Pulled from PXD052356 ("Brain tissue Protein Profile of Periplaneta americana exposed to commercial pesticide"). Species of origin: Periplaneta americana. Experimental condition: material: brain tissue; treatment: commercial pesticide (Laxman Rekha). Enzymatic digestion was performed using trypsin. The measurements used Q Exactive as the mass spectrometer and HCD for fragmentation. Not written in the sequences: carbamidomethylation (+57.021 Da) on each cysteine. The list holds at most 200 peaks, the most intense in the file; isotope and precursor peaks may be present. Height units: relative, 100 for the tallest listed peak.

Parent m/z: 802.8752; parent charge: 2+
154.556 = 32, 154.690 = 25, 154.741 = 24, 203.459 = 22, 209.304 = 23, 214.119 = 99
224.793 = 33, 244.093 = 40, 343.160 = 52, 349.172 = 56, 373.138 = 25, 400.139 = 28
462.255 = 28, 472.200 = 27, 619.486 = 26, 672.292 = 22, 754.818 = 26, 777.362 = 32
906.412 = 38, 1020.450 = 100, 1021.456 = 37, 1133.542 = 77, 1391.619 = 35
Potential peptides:
  VNEEINEEWLSDK [almost certain]
Formula: C69H105N17O27
Precursor mass error: -0.5 ppm
Cleavages seen: 8 of 12
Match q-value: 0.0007
Protein: NADH-ubiquinone oxidoreductase 75 kDa subunit, mitochondrial (NDUFS1_1, A0ABQ8TC02)
Residues: 282-294
Taxon: Periplaneta americana
Observed mass: 1603.736 Da
Labelled peaks: 214.119 = b2 | 244.093 = int. NE | 343.160 = b3 | 349.172 = y3 | 462.255 = y4 | 472.200 = b4 | 777.362 = y6 | 906.412 = y7 | 1020.450 = y8 | 1021.456 = y8 M+1 | 1133.542 = y9 | 1391.619 = y11